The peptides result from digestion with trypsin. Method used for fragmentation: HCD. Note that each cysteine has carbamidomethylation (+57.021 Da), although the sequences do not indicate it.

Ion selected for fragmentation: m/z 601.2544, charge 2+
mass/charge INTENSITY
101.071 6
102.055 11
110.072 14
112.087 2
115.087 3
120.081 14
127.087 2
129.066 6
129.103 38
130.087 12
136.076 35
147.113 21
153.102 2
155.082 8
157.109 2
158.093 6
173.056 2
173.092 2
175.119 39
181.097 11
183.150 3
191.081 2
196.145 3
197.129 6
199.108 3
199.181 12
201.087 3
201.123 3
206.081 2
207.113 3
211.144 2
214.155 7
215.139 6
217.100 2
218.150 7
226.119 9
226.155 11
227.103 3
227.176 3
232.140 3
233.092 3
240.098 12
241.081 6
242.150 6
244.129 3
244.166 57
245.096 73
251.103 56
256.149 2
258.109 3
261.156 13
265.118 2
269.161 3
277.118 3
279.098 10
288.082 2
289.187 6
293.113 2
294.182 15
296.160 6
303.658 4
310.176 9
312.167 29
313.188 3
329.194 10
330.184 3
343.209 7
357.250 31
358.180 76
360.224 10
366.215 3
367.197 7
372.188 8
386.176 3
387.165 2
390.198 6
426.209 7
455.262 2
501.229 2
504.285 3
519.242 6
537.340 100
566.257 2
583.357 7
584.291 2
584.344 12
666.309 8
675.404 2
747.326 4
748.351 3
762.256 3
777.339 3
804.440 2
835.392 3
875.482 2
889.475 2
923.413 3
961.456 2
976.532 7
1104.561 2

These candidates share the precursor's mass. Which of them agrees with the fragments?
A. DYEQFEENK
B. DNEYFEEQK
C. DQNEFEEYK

Pick A, DYEQFEENK.

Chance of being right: 99%
Fragment matches: 101.071 (immonium Q), 102.055 (immonium E), 120.081 (immonium F), 129.103 (y1-H2O), 130.087 (y1-NH3), 136.076 (immonium Y), 147.113 (y1), 244.129 (y2-NH3), 251.103 (a2), 261.156 (y2), 279.098 (b2), 372.188 (y3-H2O), 390.198 (y3), 501.229 (y4-H2O), 519.242 (y4), 666.309 (y5), 777.339 (y6-NH3), 923.413 (y7)